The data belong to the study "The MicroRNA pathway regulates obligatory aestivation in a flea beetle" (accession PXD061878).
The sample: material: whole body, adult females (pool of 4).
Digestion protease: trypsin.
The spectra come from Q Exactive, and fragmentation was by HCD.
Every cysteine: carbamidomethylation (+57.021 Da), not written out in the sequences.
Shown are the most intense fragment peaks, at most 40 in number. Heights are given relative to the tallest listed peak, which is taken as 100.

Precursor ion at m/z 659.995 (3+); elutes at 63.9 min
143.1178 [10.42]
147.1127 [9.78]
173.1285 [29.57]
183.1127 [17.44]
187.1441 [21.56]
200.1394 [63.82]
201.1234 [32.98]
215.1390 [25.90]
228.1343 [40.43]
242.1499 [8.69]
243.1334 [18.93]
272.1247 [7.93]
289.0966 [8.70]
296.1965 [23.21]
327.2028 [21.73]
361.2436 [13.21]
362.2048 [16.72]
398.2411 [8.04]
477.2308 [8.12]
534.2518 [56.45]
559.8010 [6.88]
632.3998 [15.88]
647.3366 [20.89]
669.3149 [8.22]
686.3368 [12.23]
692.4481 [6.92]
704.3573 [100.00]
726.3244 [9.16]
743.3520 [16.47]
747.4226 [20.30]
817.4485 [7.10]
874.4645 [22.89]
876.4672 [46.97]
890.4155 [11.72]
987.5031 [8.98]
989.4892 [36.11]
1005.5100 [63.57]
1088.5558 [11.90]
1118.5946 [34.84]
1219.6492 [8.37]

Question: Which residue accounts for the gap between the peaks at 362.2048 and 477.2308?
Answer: For a gap of 115.0260, the match is aspartate (D), with residue mass 115.0269.

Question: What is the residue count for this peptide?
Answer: 20 residues in total.

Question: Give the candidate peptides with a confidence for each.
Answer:
- NIVACGAGFVDGLGLGDNTK, probability 0.99

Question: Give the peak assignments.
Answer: y1 at 147.1127, y3 at 362.2048, y4 at 477.2308, y5 at 534.2518, y6 at 647.3366, y7 at 704.3573, y8 at 817.4485, y9 at 874.4645, y11 at 1088.5558, b2 at 228.1343, b3 at 327.2028, b4 at 398.2411, b8 at 743.3520, b9 at 890.4155, b10 at 989.4892, b8-NH3 at 726.3244, a2 at 200.1394, internal VDG at 272.1247, internal ACG at 289.0966
Likely also present: VTIEEDGTITIK (2+, m/z 659.86): b2 at 201.1234, y3 at 361.2436, y6 at 632.3998, y7 at 747.4226, y8 at 876.4672, y9 at 1005.5100, y10 at 1118.5946, y11 at 1219.6492